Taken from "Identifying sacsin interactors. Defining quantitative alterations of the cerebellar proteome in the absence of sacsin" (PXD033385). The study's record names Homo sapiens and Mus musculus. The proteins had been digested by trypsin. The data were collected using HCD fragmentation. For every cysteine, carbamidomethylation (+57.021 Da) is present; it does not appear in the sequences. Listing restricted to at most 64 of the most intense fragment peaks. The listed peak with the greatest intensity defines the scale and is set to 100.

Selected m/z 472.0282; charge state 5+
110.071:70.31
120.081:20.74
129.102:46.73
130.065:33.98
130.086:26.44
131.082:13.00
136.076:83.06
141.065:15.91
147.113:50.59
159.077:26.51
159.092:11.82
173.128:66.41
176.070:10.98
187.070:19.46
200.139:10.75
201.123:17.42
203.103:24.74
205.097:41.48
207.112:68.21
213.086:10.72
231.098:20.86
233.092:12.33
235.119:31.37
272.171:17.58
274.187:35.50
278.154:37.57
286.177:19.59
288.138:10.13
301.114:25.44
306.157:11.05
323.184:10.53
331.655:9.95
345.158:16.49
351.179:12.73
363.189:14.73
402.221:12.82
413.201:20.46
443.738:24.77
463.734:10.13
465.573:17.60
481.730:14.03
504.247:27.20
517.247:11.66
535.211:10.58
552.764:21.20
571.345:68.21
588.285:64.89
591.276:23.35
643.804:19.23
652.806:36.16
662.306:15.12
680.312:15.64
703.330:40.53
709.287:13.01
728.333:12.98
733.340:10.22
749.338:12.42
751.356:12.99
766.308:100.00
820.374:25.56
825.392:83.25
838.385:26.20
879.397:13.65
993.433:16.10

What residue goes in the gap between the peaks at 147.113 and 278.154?
The gap comes to 131.041. The residue that fits is methionine (M), residue mass 131.040.

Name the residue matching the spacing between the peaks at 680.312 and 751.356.
With a residue mass of 71.037, alanine (A) matches the gap of 71.044.

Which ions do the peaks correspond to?
y1 +K = 147.113, y2 +M = 278.154, y4 +PE = 504.247, y5 +S = 591.276, y6 +H = 728.333, y7 +P = 825.392, y7²⁺ = 413.201, y8²⁺ +H = 481.730, y9²⁺ +A = 517.247, y10²⁺ +A = 552.764, y11²⁺ +A = 588.285, y12²⁺ +E = 652.806, y13²⁺ +T = 703.330, b3 +APH = 306.157, b6 +WTS = 680.312, b7 +A = 751.356, b8 +S = 838.385, y1-H2O = 129.102, y1-NH3 = 130.086, y12-H2O²⁺ = 643.804, b5-H2O²⁺ = 288.138, b6-H2O = 662.306, b6-H2O²⁺ = 331.655, b7-H2O = 733.340, b8-H2O = 820.374, int(SA-CO) = 131.082, int(SA-H2O) = 141.065, int(SA) = 159.077, int(SL-CO) = 173.128, int(SL) = 201.123, int(TE-CO) = 203.103, int(TE-H2O) = 213.086, int(TE) = 231.098, int(PH) = 235.119, int(AAAH) = 351.179, H immonium = 110.071, W immonium = 159.092

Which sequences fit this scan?
APHWTSASLTEAAAHPHSPEMK
ID confidence: high

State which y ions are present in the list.
y1, y2, y4, y5, y6, y7, y8, y9, y10, y11, y12 and y13.

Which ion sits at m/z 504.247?
The annotation at m/z 504.247 is y4, which stands for the last 4 residues (PEMK), charge 1+.

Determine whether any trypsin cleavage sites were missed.
The peptide contains none.